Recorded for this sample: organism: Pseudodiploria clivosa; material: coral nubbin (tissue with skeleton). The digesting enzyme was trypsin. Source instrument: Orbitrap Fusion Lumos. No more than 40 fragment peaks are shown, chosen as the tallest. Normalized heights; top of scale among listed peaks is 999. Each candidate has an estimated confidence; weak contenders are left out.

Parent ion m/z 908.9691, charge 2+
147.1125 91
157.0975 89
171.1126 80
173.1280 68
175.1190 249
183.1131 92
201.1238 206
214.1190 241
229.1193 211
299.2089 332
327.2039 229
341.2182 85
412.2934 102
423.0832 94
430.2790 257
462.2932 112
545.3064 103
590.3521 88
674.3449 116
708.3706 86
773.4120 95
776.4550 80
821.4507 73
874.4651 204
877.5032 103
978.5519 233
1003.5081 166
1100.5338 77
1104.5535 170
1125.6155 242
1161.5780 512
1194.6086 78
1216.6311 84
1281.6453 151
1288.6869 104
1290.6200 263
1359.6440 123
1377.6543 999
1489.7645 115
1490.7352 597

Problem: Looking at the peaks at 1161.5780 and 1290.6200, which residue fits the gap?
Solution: Spacing 129.0420 -> glutamate (E), residue mass 129.0426.

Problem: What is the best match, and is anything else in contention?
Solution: {"GVGIISEGTETVEDIAAR": "99%"}

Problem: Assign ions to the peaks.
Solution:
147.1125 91 ?
157.0975 89 b2
171.1126 80 internal GI
173.1280 68 internal IS-CO
175.1190 249 y1
183.1131 92 internal IS-H2O
201.1238 206 internal IS
214.1190 241 b3
229.1193 211 internal VE
299.2089 332 a4
327.2039 229 b4
341.2182 85 ?
412.2934 102 ?
423.0832 94 ?
430.2790 257 y4
462.2932 112 ?
545.3064 103 y5
590.3521 88 ?
674.3449 116 y6
708.3706 86 ?
773.4120 95 y7
776.4550 80 ?
821.4507 73 ?
874.4651 204 y8
877.5032 103 ?
978.5519 233 ?
1003.5081 166 y9
1100.5338 77 ?
1104.5535 170 y10
1125.6155 242 ?
1161.5780 512 y11
1194.6086 78 ?
1216.6311 84 ?
1281.6453 151 ?
1288.6869 104 ?
1290.6200 263 y12
1359.6440 123 y13-H2O
1377.6543 999 y13
1489.7645 115 ?
1490.7352 597 y14

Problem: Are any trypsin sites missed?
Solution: None were missed.

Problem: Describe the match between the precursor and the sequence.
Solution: Computed m/z 908.9680, giving +1.2 ppm error.

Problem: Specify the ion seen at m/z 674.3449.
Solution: m/z 674.3449 corresponds to y6, i.e. the last 6 residues (EDIAAR), charge 1+.

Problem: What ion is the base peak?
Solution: m/z 1377.6543: y13, the last 13 residues (SEGTETVEDIAAR), charge 1+.